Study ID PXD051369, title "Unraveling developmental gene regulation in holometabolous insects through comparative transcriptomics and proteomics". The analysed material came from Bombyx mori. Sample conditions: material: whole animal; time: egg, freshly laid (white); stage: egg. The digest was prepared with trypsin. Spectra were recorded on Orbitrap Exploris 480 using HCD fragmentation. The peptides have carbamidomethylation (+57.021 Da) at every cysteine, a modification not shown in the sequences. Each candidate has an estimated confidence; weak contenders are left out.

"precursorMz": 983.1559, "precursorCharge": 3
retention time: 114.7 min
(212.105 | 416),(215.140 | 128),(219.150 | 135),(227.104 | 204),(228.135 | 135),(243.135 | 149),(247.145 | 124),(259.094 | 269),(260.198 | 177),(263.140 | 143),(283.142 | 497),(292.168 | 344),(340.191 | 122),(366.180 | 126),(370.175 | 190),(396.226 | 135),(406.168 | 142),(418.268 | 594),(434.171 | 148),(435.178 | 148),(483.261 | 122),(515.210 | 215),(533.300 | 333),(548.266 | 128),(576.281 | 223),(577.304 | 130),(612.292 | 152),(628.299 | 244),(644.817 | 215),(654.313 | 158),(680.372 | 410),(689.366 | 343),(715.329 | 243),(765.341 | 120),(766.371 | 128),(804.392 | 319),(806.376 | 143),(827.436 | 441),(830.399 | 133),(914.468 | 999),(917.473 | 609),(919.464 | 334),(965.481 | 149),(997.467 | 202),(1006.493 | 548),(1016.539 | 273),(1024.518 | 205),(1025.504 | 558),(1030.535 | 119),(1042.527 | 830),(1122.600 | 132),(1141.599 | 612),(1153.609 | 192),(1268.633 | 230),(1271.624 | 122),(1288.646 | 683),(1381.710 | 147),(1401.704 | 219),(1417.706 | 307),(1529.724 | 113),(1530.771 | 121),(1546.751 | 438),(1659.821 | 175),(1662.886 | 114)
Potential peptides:
  YKPSSNELSPNAIEEFVQSFFDGTLK - 99%
Modified residues: none | Elemental formula: C134H199N31O44 | Theoretical neutral mass: 2946.4287 Da | Precursor mass error: +5.8 ppm | Backbone bonds with an ion: 16 of 25 | Measured neutral mass: 2946.446 Da | Order taken from the database: Y1-K2, P3-E7, P10-A12, G23-T24, L25-K26
Peaks accounted for:
260.20	y2
418.27	y4
533.30	y5
680.37	y6
827.44	y7
914.47	y8
1042.53	y9
1141.60	y10
1417.71	y12
1546.75	y13
1659.82	y14
292.17	b2
806.38	b7
919.46	b8
1006.49	b9
644.82	b12(2+)
1401.70	b13
1530.77	b14
830.40	b15(2+)
1024.52	y9-H2O
1025.50	y9-NH3
1271.62	y11-NH3
1529.72	y13-NH3
212.11	int(PN)
215.14	int(TL)
219.15	int(FV-CO)
228.14	int(VQ)
243.14	int(EL)
247.15	int(FV)
259.09	int(EE)
283.14	int(PNA)
370.18	int(SPNA)
396.23	int(PNAI)
515.21	int(PSSNE)
628.30	int(PSSNEL)
654.31	int(PNAIEE)